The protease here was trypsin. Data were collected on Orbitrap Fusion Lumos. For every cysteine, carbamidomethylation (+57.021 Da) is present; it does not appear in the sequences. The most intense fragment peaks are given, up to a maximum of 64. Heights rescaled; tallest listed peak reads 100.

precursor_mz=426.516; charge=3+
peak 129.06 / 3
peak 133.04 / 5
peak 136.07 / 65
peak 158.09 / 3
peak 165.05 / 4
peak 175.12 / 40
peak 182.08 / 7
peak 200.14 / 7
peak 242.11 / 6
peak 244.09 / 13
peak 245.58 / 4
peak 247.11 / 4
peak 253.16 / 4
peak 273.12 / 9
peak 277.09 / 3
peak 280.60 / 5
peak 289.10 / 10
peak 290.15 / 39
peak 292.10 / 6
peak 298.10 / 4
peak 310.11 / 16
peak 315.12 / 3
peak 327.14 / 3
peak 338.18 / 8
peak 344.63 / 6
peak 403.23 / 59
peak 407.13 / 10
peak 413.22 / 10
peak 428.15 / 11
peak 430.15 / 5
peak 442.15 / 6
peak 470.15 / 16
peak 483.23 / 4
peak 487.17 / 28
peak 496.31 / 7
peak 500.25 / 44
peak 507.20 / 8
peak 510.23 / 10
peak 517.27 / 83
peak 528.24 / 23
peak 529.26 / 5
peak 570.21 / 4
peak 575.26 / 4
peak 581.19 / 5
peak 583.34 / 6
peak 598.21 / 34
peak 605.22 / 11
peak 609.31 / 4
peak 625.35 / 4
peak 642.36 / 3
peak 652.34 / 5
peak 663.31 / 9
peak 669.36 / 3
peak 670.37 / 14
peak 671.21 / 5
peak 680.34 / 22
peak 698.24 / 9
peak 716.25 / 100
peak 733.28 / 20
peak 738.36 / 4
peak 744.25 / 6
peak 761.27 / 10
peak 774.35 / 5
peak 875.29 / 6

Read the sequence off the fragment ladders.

The neutral mass is 1276.526 Da for the 3+ precursor at m/z 426.516.

We read the y series from the C-terminus, starting from water plus a proton (19.018):
y1 175.12: +156.10 = R
y2 290.15: +115.03 = D
y3 403.23: +113.08 = L/I
y4 517.27: +114.04 = N
y5 680.34: +163.07 = Y
Taking the last y ion from MH+ leaves 597.19 = a gap, not read here

b ions: N-terminus first, starting mass one proton (1.007):
b? 310.11: +309.10 = a gap, not read here
b? 470.15: +160.04 = C(+57.02)
b? 598.21: +128.06 = Q
b? 761.27: +163.06 = Y

These steps get as far as <309.10>CQYNLDR, leaving the gaps open. L = Leu or Ile.

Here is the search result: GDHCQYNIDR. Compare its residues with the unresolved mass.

GDH accounts for the 309.10 gap (calc. 309.107).
Its calculated mass is 1276.525 Da, and the precursor gives 1276.526.

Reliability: almost certain
Annotation: 133.04 (imm C(cam)), 136.07 (imm Y), 158.09 (y1-NH3), 175.12 (y1), 273.12 (y2-NH3), 289.10 (internal CQ), 290.15 (y2), 292.10 (b3-H2O), 298.10 (internal HC), 310.11 (b3), 403.23 (y3), 442.15 (a4), 470.15 (b4), 500.25 (y4-NH3), 517.27 (y4), 570.21 (a5), 598.21 (b5), 663.31 (y5-NH3), 680.34 (y5), 733.28 (a6), 744.25 (b6-NH3), 761.27 (b6)